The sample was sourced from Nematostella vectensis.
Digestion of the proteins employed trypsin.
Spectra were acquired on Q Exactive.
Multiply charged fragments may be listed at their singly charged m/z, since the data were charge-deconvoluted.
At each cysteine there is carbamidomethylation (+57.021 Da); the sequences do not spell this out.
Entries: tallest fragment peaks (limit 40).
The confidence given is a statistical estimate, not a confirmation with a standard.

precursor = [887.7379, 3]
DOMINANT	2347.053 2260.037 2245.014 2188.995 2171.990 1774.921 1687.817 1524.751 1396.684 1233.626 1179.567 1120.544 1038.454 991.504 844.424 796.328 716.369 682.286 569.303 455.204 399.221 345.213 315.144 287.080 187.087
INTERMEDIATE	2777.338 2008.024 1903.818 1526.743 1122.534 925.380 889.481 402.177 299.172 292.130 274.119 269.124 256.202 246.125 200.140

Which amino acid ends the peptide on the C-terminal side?
Lysine [K].

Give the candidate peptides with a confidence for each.
GAWSAGSNDQYQYLEFQFSHPTK
Certainty: 0.99

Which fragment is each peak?
246.125: int. WS-CO; 274.119: int. WS; 292.130: int. QY; 315.144: b3; 345.213: y3; 402.177: b4; 455.204: b5-H2O; 569.303: y5; 716.369: y6; 844.424: y7; 991.504: y8; 1120.544: y9; 1233.626: y10; 1396.684: y11; 1524.751: y12; 1687.817: y13; 2171.990: y18-NH3; 2188.995: y18; 2260.037: y19; 2347.053: y20

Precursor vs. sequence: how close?
Using the theoretical m/z of 887.7383, one obtains an error of -0.5 ppm.

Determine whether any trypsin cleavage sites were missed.
No.

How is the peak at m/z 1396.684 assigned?
mz=1396.684; ion=y11; description=the last 11 residues (YLEFQFSHPTK), charge 1+

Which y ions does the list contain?
y3, y5, y6, y7, y8, y9, y10, y11, y12, y13, y18, y19 and y20.